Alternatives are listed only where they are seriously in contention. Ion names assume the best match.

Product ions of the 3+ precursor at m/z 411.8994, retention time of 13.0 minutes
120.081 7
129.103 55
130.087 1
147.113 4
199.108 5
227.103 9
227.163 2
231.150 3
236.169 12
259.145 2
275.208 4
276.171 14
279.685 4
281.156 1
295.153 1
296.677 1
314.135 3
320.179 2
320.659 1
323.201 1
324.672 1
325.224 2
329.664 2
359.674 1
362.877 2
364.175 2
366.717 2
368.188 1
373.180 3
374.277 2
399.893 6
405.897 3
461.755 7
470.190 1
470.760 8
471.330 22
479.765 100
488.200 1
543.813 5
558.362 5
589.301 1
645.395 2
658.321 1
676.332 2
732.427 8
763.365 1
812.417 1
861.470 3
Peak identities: y1 at 147.113, y2 at 275.208, y3 at 374.277, y4 at 471.330, y4^2 at 236.169, y5 at 558.362, y5^2 at 279.685, y6 at 645.395, y6^2 at 323.201, y7 at 732.427, y7^2 at 366.717, y8 at 861.470, y9^2 at 479.765, y9^3 at 320.179, y10^2 at 543.813, y10^3 at 362.877, b2 at 276.171, b5 at 589.301, b5^2 at 295.153, b6 at 676.332, b7 at 763.365, y1-H2O at 129.103, y1-NH3 at 130.087, y9-H2O^2 at 470.760, b2-NH3 at 259.145, b6-H2O at 658.321, b6-H2O^2 at 329.664, b7-H2O^2 at 373.180, prec-H2O^3 at 405.897, internal-PE-CO at 199.108, internal-PE at 227.103, internal-PES at 314.135, internal-PVK at 325.224, internal-PESSS at 488.200, imm(F) at 120.081
Leading candidate: FKPESSSPVKK 0.99
Formula: C56H92N14O17

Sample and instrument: Sample details: run type: standard. Fragmentation method: HCD. No biological sample was used; the peptides were synthesised.